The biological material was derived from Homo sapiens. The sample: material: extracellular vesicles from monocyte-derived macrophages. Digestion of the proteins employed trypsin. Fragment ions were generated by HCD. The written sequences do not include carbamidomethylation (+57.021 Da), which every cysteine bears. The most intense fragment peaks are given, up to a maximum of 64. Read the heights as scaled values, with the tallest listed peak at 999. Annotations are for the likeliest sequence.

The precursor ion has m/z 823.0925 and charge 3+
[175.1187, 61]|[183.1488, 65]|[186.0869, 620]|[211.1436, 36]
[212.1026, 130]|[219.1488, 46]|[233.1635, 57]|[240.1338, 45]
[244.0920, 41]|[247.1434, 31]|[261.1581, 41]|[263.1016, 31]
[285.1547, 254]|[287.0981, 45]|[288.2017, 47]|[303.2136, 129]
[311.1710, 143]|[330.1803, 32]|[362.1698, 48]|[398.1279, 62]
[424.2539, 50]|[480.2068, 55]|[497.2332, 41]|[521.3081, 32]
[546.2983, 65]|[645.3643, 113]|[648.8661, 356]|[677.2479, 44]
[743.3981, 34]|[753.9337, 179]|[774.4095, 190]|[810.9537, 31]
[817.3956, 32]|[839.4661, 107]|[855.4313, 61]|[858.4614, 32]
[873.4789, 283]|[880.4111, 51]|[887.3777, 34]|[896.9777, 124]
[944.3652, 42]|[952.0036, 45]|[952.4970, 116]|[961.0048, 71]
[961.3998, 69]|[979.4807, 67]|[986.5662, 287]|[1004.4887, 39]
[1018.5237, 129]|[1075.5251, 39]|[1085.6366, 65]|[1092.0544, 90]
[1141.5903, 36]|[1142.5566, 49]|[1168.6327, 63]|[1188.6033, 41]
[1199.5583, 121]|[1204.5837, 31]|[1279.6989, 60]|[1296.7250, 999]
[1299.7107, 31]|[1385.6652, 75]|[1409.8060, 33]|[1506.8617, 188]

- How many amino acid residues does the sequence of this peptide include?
  Residue count: 22.

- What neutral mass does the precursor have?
  2466.256 Da, calculated as (m/z − 1.00728) × 3.

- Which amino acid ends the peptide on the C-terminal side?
  Lysine, i.e. K.

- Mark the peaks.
  183.1488 is int(PL-CO), 186.0869 is b2+, 211.1436 is int(PL), 212.1026 is int(NP), 219.1488 is int(VF-CO), 244.0920 is int(DQ), 247.1434 is int(VF), 263.1016 is int(FD), 285.1547 is b3+, 287.0981 is int(N(deam)GN), 303.2136 is y2+, 311.1710 is int(PNV), 362.1698 is int(VFD), 424.2539 is int(LPNV), 521.3081 is int(PLPNV), 546.2983 is y4+, 645.3643 is y5+, 648.8661 is y11++, 753.9337 is y13++, 774.4095 is y6+, 810.9537 is y14++, 839.4661 is y15++, 873.4789 is y7+, 896.9777 is y16++, 944.3652 is b9-NH3+, 952.0036 is y17-H2O++, 952.4970 is y17-NH3++, 961.0048 is y17++, 961.3998 is b9+, 986.5662 is y8+, 1018.5237 is y18++, 1085.6366 is y9+, 1092.0544 is y19++, 1141.5903 is y20++, 1279.6989 is y11-NH3+, 1296.7250 is y11+, 1409.8060 is y12+, 1506.8617 is y13+

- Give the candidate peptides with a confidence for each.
  GQVFDQN(deam)GNPLPNVIVEVQDRK
ID confidence: almost certain